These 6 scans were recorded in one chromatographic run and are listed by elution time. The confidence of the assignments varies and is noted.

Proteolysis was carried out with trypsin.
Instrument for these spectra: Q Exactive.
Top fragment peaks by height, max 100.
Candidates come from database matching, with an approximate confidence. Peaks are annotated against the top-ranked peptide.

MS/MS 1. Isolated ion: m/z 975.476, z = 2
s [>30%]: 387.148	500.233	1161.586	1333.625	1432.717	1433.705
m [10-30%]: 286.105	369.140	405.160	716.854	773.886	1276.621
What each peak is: none made
Putative peptide: no confident match

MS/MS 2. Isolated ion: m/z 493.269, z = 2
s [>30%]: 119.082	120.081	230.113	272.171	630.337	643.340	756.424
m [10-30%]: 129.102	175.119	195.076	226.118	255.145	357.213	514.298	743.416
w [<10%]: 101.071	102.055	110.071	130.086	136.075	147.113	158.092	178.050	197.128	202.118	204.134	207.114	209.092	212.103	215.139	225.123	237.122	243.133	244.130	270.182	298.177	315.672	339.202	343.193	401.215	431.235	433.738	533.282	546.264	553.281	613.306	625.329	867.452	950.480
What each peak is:
175.12: y1
272.17: y2
514.30: y4
643.34: y5
756.42: y6
230.11: b2
343.19: b3
158.09: y1-NH3
255.15: y2-NH3
625.33: y5-H2O
867.45: y7-NH3
433.74: y7-H2O 2+
212.10: b2-H2O
202.12: a2
215.14: int(LE-CO)
225.12: int(LE-H2O)
243.13: int(LE)
101.07: Imm-Q
102.06: Imm-E
Putative peptide: TQLEVE[Methyl]PR, weak; TQLE[Methyl]VEPR, very weak
The site of the modification is ambiguous.

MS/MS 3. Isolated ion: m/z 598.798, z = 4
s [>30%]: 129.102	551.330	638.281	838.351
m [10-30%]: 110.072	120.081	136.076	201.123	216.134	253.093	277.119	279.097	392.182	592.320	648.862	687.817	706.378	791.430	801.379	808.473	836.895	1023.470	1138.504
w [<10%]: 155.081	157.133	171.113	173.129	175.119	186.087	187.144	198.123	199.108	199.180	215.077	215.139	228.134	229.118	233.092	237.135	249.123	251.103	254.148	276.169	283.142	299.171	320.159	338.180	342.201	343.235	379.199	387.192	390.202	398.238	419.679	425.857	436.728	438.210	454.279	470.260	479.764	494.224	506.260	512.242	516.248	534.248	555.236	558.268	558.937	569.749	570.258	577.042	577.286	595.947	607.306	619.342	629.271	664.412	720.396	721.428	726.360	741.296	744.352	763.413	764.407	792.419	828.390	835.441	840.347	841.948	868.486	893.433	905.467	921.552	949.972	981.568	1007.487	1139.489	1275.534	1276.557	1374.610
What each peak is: none made
Putative peptide: unassigned

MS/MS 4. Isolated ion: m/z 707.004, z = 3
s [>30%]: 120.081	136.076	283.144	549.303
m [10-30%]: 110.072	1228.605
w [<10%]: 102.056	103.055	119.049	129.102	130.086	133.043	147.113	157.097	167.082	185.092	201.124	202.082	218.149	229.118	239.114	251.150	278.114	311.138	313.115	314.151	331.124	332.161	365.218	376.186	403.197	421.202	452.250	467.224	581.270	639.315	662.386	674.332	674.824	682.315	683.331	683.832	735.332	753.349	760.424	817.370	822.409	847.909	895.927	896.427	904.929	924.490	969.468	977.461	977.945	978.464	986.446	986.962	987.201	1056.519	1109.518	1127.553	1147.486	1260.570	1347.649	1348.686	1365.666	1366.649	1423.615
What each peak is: none made
Putative peptide: no reliable match

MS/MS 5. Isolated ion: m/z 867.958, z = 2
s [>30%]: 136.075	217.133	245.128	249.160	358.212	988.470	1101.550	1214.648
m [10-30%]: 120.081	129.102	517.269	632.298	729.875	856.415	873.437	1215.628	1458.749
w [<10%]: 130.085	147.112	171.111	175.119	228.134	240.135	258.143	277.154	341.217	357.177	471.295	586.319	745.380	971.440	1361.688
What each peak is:
147.11: y1
517.27: y4
632.30: y5
745.38: y6
873.44: y7
988.47: y8
1101.55: y9
1361.69: y11
1458.75: y12
729.88: y12 2+
277.15: b2
129.10: y1-H2O
130.09: y1-NH3
258.14: y2-NH3
856.42: y7-NH3
971.44: y8-NH3
249.16: a2
217.13: int(PF-CO)
245.13: int(PF)
357.18: int(LN[Deamidated]Q)
358.21: int(LPF)
471.30: int(LPFI)
586.32: int(PFILN[Deamidated])
120.08: Imm-F
136.08: Imm-Y
Putative peptide: YLPFILN[Deamidated]QIDNQQK, very strong
Calculated monoisotopic mass: 1733.8988 Da; Order taken from the database: Y1-L2, F4-I5, N11-Q13

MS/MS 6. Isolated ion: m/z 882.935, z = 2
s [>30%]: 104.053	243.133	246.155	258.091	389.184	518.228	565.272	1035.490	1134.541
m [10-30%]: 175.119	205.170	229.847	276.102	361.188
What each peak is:
175.12: y1
246.16: y2
361.19: y3
565.27: y5
1035.49: y9
1134.54: y10
276.10: b2
389.18: b3
518.23: b4
258.09: b2-H2O
243.13: int(LE)
104.05: Imm-M
Putative peptide: [Carbamyl]-TMLEIVNQLDGFDAR, strong
Calculated monoisotopic mass: 1763.8512 Da; Order taken from the database: T1-M2, N7-D10, G11-F12